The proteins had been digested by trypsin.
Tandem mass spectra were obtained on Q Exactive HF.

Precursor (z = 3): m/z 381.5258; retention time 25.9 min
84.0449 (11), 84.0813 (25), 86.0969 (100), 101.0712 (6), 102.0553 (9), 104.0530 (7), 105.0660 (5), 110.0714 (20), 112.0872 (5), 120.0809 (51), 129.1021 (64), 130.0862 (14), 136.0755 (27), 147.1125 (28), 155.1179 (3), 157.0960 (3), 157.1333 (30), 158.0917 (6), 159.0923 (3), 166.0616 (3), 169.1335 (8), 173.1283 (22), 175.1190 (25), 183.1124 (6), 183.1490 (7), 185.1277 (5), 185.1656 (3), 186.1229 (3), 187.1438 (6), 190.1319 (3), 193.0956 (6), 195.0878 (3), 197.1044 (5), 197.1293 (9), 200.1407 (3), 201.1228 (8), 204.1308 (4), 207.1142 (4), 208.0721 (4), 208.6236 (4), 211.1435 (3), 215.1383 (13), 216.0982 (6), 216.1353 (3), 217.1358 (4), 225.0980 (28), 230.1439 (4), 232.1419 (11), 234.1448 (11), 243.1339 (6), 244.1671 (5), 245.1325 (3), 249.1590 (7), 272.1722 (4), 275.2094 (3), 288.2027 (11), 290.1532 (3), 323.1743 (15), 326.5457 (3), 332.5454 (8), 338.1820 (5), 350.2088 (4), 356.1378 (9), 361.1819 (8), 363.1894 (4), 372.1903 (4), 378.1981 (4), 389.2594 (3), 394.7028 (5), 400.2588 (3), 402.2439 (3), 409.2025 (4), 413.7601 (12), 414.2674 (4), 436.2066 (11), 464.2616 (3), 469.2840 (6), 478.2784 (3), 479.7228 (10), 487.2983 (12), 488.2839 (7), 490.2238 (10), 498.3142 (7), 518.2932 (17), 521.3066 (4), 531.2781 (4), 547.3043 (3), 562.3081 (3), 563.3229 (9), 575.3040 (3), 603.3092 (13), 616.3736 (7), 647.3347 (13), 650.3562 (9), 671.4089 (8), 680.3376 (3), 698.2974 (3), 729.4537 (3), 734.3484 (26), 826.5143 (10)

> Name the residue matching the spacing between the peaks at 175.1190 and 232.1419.
The residue matching the gap of 57.0229 is glycine (G), residue mass 57.0215.

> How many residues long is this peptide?
10 residues long.

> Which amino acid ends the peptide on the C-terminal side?
Residue: arginine (R).

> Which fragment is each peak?
  175.1190 y(1)
  232.1419 y(2)
  361.1819 y(3)
  490.2238 y(4)
  603.3092 y(5)
  734.3484 y(6)
  436.2066 y(7)(2+)
  479.7228 y(8)(2+)
  185.1277 b(2)
  158.0917 y(1)-NH3
  157.1333 a(2)
  244.1671 a(3)
  338.1820 internal LSH
  356.1378 internal SHM
  84.0449 immonium E-H2O
  86.0969 immonium L/I
  102.0553 immonium E
  104.0530 immonium M
  110.0714 immonium H
  112.0872 immonium R-NH3

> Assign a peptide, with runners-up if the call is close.
1. ALSHMIEEGR [99%]

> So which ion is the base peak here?
At m/z 86.0969: immonium L/I, corresponding to the immonium ion of leucine or isoleucine.